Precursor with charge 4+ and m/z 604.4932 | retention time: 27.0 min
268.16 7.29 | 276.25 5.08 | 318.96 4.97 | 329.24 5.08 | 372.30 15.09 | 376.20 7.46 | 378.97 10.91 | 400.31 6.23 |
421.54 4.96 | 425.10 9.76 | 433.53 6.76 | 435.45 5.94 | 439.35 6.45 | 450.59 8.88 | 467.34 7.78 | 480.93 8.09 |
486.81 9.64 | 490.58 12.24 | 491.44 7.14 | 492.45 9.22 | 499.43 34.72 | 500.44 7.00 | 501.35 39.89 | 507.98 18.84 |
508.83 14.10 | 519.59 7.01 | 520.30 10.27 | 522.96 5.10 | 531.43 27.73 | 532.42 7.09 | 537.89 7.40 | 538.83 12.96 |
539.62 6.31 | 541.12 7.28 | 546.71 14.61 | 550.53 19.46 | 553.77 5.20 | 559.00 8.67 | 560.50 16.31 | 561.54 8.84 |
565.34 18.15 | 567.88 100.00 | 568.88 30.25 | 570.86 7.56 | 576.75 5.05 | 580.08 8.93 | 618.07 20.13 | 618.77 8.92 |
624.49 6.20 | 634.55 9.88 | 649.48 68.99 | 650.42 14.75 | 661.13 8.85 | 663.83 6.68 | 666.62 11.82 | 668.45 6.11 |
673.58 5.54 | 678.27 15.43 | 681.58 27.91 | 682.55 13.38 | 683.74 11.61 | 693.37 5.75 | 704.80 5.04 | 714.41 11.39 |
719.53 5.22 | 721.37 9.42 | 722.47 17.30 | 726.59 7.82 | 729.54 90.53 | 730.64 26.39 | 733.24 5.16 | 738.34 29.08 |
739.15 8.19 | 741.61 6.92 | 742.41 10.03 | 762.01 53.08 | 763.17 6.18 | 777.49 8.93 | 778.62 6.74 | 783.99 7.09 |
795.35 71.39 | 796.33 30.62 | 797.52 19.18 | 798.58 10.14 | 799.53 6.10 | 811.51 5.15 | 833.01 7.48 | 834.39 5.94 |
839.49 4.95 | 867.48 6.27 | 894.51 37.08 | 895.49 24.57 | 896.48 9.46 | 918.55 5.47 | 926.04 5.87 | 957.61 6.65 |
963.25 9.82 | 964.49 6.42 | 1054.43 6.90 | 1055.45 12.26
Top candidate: C[Pyro-carbamidomethyl]C[Carbamidomethyl]YRDGVC[Carbamidomethyl]YHQRPDENM[Oxidation]R (leaning, 80%); alternatively none of these (doubtful, 20%)
Explained peaks:
ion	m/z
y8^2+	531.43
y4	565.34
y10^2+	681.58
b5-NH3	721.37
b5	738.34
b5 isotope	739.15
y6	777.49
b6	795.35
b6 isotope	796.33
y13^2+	839.49
b7	894.51
b7 isotope	895.49
b14^2+	926.04
b8	1054.43

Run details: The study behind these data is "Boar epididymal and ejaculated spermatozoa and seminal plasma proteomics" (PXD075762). Sample from Sus scrofa domesticus. Sample details: strain: Pietrain; material: epididymal spermatozoa; health: mature fertile; fraction: gel band 15; extract: SDS extraction, SDS-PAGE in-gel tryptic digest. Protease for the digest: trypsin. Measured on LTQ Orbitrap Velos (CID). Fragment m/z values are accurate only to about 0.5.